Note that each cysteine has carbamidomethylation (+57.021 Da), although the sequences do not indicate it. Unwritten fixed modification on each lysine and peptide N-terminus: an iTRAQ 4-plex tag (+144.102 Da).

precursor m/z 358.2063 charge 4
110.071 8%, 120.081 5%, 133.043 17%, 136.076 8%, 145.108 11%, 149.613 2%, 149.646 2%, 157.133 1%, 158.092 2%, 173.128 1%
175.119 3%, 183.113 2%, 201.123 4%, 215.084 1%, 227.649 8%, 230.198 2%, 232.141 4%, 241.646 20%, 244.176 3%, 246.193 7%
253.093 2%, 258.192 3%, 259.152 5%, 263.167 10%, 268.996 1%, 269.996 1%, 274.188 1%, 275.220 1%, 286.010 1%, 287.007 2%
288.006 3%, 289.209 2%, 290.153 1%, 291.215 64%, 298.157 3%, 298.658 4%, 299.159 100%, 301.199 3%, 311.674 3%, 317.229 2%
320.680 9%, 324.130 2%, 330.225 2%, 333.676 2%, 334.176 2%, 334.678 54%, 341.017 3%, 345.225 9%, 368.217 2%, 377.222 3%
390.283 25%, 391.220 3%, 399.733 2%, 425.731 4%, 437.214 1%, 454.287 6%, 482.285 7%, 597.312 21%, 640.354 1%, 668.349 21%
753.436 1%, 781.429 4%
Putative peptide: SLHDALCVVK
How sure: 99%
Next best: none found
Chemical formula: C57[13C]6H108N16[15N]2O17S | Calculated mass: 1428.8003 Da | Precursor mass error: -2.9 ppm | Bonds covered: 8 of 9 | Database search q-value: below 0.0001 | Stretches of unproven order: C7-V8
Marked peaks: 299.16: b4++; 291.22: y1; 334.68: b5++; 390.28: y2; 597.31: b4; 668.35: b5; 241.65: b3++; 133.04: imm. C(cam); 145.11: whole tag; 345.23: b2; 110.07: imm. H; 482.29: b3; 454.29: a3; 232.14: b1; 781.43: b6; 391.22: b6++; 317.23: a2; 253.09: internal HD; 324.13: internal HDA; 274.19: y1-NH3; 290.15: b4-H2O++; 640.35: a5; 753.44: a6; 437.21: internal LHDA

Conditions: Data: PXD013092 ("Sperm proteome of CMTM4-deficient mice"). Origin (species): Mus musculus. Conditions of this sample: material: sperm; itraq mix: Cmtm4 knockout and wild type. The digest was prepared with trypsin. Mass spectrometer: Q Exactive.